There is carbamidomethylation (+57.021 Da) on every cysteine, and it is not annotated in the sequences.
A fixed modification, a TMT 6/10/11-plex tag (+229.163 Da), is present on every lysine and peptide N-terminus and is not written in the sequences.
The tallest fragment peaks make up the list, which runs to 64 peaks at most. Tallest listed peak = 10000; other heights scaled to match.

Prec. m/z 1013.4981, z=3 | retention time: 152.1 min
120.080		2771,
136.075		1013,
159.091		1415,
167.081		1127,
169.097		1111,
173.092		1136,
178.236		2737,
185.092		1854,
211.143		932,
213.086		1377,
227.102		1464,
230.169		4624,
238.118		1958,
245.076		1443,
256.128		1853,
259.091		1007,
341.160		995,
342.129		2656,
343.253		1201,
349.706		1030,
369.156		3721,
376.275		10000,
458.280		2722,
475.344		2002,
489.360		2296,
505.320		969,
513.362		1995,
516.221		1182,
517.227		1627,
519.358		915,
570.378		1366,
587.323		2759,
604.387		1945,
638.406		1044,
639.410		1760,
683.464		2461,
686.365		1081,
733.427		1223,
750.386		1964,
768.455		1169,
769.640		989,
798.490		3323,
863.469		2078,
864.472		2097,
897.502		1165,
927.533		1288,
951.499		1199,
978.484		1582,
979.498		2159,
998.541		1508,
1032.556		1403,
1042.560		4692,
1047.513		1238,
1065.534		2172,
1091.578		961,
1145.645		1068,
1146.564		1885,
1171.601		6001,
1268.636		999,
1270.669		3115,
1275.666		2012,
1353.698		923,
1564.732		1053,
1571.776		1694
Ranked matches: {"LDEYLN[+0.9840]SPLPDEIDENSMEDIK": 0.99}
Modified residues: deamidation on N6 | Theoretical neutral mass: 3037.4731 Da | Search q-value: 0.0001 | Species: Felis catus | Observed mass: 3037.472 Da | Residues the ladder does not order: N6-S7, P8-L9, P10-N16
Marked peaks:
376.28 → y1
230.17 → intact tag
587.32 → b3
458.28 → b2
342.13 → int. PDE
489.36 → y2
1065.53 → b7
864.47 → y5
863.47 → b5
1275.67 → b9
750.39 → b4
604.39 → y3
1047.51 → b7-H2O
733.43 → y4
343.25 → b1
951.50 → y6
136.08 → Imm-Y

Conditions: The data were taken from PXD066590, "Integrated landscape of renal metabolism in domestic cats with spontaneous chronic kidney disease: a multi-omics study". The sample is from Felis catus. Conditions of this sample: material: kidney cortex. The digesting enzyme was trypsin. Spectra from Orbitrap Fusion Lumos.